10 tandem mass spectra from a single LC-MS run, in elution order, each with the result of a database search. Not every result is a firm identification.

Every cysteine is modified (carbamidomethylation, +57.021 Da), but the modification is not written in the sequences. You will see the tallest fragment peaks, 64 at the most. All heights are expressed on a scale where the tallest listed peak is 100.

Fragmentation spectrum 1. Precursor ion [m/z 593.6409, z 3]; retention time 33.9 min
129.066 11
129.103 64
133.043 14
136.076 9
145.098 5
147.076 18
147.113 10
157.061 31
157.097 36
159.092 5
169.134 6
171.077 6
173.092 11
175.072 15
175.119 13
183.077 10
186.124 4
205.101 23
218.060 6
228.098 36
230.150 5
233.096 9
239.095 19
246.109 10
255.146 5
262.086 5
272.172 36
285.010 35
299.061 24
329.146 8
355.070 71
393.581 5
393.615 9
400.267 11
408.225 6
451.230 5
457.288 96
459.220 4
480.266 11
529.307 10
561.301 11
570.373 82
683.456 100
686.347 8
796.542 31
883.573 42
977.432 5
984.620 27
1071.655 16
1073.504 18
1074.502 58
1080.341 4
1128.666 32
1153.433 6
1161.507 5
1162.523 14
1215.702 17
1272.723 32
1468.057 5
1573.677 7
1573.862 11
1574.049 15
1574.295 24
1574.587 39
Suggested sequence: SSATCGSGSTSILLGKPR - very strong
Theoretical neutral mass: 1777.8992 Da
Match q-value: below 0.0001
Neutral mass: 1777.901 Da
Peak identities: 175.119: y1 +R, 272.172: y2 +P, 400.267: y3 +K, 457.288: y4 +G, 570.373: y5 +L, 683.456: y6 +L, 796.542: y7 +I, 883.573: y8 +S, 984.620: y9 +T, 1071.655: y10 +S, 1128.666: y11 +G, 1215.702: y12 +S, 1272.723: y13 +G, 175.072: b2 +SS, 246.109: b3 +A, 255.146: y2-NH3, 157.061: b2-H2O, 228.098: b3-H2O, 329.146: b4-H2O, 147.076: a2, 145.098: int. AT-CO, 173.092: int. AT, 186.124: int. GK, 218.060: int. CG, 262.086: int. TC, 133.043: immonium C(cam)

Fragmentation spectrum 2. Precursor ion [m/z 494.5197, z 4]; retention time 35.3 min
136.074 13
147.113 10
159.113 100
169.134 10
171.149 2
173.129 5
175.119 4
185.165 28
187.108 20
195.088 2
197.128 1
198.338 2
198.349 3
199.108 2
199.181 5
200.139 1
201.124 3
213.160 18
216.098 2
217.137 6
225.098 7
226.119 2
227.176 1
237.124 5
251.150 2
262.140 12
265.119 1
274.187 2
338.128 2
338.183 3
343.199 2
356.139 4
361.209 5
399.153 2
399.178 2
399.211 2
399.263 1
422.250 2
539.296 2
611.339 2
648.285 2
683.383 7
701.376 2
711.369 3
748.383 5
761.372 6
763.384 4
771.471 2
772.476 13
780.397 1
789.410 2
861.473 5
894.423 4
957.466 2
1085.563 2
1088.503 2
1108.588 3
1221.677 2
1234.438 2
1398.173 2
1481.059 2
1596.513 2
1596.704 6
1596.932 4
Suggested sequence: SVVLMSHLGRPDGHKVDK - strong
Theoretical neutral mass: 1974.0469 Da
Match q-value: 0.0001
Neutral mass: 1974.050 Da
Peak identities: 147.113: y1 +K, 262.140: y2 +D, 361.209: y3 +V, 683.383: y6 +GHK, 1108.588: y10, 1221.677: y11 +L, 611.339: y11²⁺, 187.108: b2 +SV, 399.263: b4 +VL, 343.199: y3-H2O, 780.397: y7-H2O, 159.113: a2, 185.165: int. VL-CO, 195.088: int. GH, 213.160: int. VL, 225.098: int. SH, 251.150: int. HL, 338.128: int. MSH-H2O, 338.183: int. SHL, 356.139: int. MSH, 422.250: int. GHKV

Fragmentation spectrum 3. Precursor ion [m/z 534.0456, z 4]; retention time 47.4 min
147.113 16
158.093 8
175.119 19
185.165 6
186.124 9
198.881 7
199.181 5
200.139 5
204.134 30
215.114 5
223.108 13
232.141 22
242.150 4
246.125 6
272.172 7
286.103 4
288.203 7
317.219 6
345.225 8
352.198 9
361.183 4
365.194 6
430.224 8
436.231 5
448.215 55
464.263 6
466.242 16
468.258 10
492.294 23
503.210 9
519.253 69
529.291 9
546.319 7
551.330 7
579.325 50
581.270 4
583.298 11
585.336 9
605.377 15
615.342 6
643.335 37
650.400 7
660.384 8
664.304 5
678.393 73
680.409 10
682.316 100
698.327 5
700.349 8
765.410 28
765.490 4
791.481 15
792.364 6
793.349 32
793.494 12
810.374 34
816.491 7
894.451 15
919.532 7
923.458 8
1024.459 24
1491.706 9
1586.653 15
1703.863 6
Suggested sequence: RLCVNHEDVRPDIVLLGK - strong
Theoretical neutral mass: 2132.1524 Da
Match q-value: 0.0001
Neutral mass: 2132.153 Da
Peak identities: 147.113: y1 +K, 204.134: y2 +G, 317.219: y3 +L, 430.224: b3 +RLC, 529.291: b4 +V, 643.335: b5 +N, 1024.459: b8 +HED, 1491.706: b12, 1703.863: b14 +IV, 186.124: y2-H2O, 615.342: a5

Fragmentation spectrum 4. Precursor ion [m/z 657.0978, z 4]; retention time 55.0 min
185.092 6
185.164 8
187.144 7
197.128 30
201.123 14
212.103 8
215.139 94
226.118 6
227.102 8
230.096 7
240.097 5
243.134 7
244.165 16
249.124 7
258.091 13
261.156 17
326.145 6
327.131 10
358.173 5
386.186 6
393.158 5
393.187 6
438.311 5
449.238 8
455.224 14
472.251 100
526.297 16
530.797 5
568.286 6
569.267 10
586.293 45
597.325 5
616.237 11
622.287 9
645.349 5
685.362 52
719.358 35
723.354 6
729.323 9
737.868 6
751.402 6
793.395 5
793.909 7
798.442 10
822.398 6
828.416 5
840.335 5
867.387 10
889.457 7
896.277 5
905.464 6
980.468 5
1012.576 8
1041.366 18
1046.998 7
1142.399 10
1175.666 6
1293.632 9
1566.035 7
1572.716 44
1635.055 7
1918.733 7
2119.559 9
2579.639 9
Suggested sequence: EIPCKDDLKTHLYTLIVNPNNK - strong
Theoretical neutral mass: 2624.3632 Da
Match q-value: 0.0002
Neutral mass: 2624.362 Da
Peak identities: 261.156: y2 +NK, 472.251: y4 +PN, 586.293: y5 +N, 685.362: y6 +V, 798.442: y7 +I, 1012.576: y9 +TL, 243.134: b2 +EI, 358.173: y3-NH3, 455.224: y4-NH3, 569.267: y5-NH3, 905.464: b15-H2O²⁺, 215.139: a2, 212.103: int. NP, 230.096: int. PC-CO, 258.091: int. PC, 326.145: int. NPN, 386.186: int. PCK, 616.237: int. PCKDD, 729.323: int. PCKDDL

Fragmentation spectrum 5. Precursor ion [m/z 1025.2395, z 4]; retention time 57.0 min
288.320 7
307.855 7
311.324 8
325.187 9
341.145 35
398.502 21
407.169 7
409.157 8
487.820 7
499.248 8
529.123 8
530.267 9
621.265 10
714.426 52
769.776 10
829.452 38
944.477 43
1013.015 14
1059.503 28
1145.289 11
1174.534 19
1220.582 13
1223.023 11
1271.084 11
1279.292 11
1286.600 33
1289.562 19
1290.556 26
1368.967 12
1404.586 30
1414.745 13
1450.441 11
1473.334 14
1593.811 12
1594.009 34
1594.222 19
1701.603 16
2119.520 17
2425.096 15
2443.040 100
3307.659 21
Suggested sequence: QIPENSTQTLTSIKLPEQIERGDDDDDDDDNVNIVR - weak
Neutral mass: 4096.929 Da
Peak identities: 714.426: y6, 829.452: y7 +D, 944.477: y8 +D, 1059.503: y9 +D, 1174.534: y10 +D, 1289.562: y11 +D, 1404.586: y12 +D, 341.145: int. PEN, 1290.556: y11+i

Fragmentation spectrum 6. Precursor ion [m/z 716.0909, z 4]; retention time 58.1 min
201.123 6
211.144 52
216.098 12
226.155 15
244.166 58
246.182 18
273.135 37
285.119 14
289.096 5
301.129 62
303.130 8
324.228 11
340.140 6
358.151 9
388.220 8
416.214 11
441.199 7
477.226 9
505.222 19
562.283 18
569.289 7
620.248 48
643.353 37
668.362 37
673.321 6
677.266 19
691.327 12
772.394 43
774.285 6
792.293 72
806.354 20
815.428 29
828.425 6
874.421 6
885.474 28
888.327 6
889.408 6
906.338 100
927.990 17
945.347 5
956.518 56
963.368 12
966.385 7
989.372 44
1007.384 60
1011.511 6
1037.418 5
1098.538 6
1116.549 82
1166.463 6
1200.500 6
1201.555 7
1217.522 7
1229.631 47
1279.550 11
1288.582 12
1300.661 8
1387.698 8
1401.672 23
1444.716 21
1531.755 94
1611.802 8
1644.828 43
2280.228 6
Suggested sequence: HYGFDGDNTPIISGSALCALENREPK - very strong
Theoretical neutral mass: 2860.3450 Da
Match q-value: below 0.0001
Neutral mass: 2860.334 Da
Peak identities: 244.166: y2 +PK, 643.353: y5 +NRE, 772.394: y6 +E, 885.474: y7 +L, 956.518: y8 +A, 1116.549: y9 +C, 1229.631: y10 +L, 1300.661: y11 +A, 1387.698: y12 +S, 1444.716: y13 +G, 1531.755: y14 +S, 1644.828: y15 +I, 927.990: y17²⁺ +PI, 301.129: b2 +HY, 358.151: b3 +G, 505.222: b4 +F, 620.248: b5 +D, 677.266: b6 +G, 792.293: b7 +D, 906.338: b8 +N, 1007.384: b9 +T, 1217.522: b11 +PI, 226.155: y2-H2O, 1098.538: y9-H2O, 340.140: b3-H2O, 774.285: b7-H2O, 888.327: b8-H2O, 989.372: b9-H2O, 1200.500: b11-NH3, 273.135: a2, 477.226: a4, 201.123: int. IS, 211.144: int. PI, 216.098: int. NT, 303.130: int. SGSA, 324.228: int. PII

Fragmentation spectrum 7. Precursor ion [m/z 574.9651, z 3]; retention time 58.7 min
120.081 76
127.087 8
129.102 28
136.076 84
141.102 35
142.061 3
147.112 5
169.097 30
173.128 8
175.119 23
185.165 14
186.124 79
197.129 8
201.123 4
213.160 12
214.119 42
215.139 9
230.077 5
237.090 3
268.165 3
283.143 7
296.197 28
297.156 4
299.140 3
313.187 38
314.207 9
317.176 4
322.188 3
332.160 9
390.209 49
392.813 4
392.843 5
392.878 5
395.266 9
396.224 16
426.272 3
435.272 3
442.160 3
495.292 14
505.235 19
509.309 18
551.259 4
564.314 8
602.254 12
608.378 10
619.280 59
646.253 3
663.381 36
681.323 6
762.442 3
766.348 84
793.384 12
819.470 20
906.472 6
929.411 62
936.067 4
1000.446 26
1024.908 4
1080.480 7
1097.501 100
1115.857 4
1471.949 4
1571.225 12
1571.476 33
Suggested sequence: NVVITVPAYFNDSQR - very strong
Theoretical neutral mass: 1721.8737 Da
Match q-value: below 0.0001
Neutral mass: 1721.873 Da
Peak identities: 175.119: y1 +R, 390.209: y3 +SQ, 505.235: y4 +D, 619.280: y5 +N, 766.348: y6 +F, 929.411: y7 +Y, 1000.446: y8 +A, 1097.501: y9 +P, 214.119: b2 +NV, 313.187: b3 +V, 426.272: b4 +I, 602.254: y5-NH3, 1080.480: y9-NH3, 509.309: b5-H2O, 608.378: b6-H2O, 186.124: a2, 141.102: int. PA-CO, 169.097: int. PA, 173.128: int. TV-CO, 185.165: int. VI-CO, 197.129: int. VP, 201.123: int. TV, 213.160: int. VI, 215.139: int. IT, 230.077: int. ND, 268.165: int. VPA, 296.197: int. VIT-H2O, 314.207: int. VIT, 332.160: int. PAY, 120.081: immonium F, 136.076: immonium Y

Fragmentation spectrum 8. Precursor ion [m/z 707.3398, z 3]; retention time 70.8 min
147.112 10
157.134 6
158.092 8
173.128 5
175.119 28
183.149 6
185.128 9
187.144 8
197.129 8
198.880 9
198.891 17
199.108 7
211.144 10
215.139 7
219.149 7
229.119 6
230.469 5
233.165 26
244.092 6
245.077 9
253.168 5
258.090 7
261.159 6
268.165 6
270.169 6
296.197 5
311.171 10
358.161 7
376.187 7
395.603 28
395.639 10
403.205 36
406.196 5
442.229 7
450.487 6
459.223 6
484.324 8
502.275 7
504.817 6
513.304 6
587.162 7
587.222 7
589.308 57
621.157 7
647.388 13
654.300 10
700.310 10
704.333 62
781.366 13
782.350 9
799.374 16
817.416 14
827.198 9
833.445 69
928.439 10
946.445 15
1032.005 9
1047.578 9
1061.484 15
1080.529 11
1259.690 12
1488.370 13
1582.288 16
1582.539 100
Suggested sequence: QNSPCLVFIDEIDSVGGNR - very strong
Theoretical neutral mass: 2119.0004 Da
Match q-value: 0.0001
Neutral mass: 2118.998 Da
Peak identities: 175.119: y1 +R, 403.205: y4 +GGN, 502.275: y5 +V, 589.308: y6 +S, 704.333: y7 +D, 817.416: y8 +I, 1061.484: y10 +DE, 587.222: b5, 700.310: b6 +L, 799.374: b7 +V, 946.445: b8 +F, 158.092: y1-NH3, 781.366: b7-H2O, 782.350: b7-NH3, 928.439: b8-H2O, 358.161: int. IDE, 376.187: int. FID
Looks chimeric with: IAEQIATLCATLGEYPVIR/3 at m/z 706.72, with 185.128: b2, 442.229: b4, 484.324: y4, 647.388: y5, 1047.578: y9

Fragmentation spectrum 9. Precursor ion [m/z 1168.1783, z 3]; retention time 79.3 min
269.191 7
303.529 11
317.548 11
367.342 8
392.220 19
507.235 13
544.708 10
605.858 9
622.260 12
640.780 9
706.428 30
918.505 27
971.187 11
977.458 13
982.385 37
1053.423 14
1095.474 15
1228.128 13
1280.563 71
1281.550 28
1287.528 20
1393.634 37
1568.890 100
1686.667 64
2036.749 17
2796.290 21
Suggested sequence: (pyro)-QTFPGHESDINAIIYFPNGMSFATGSDDATCR - strong
Theoretical neutral mass: 3501.5242 Da
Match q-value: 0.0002
Neutral mass: 3501.513 Da
Peak identities: 507.235: y4, 622.260: y5 +D, 1053.423: y10, 1287.528: y12 +SF, 1686.667: y16, 982.385: b9, 1095.474: b10 +I, 1280.563: b12 +NA, 640.780: b12²⁺, 1393.634: b13 +I

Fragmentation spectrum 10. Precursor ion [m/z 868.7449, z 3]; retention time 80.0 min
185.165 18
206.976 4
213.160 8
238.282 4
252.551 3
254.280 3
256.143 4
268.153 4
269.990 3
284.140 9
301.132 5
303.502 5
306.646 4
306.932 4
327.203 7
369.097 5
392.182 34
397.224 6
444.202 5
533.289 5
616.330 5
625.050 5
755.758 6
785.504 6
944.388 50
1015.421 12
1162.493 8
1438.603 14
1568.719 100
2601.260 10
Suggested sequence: VLNSQEPWLVEFFAPWCGHCK - strong
Theoretical neutral mass: 2603.2090 Da
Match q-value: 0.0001
Neutral mass: 2603.213 Da
Peak identities: 444.202: y3 +HCK, 944.388: y7, 1015.421: y8 +A, 1162.493: y9 +F, 1438.603: y11 +EF, 213.160: b2 +VL, 327.203: b3 +N, 185.165: a2, 397.224: int. PWL

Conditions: Sample species: Schistosoma mansoni. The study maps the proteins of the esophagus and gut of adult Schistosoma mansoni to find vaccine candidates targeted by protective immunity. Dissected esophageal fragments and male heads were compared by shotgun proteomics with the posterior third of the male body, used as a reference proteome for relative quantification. Proteins were proteolysed with trypsin.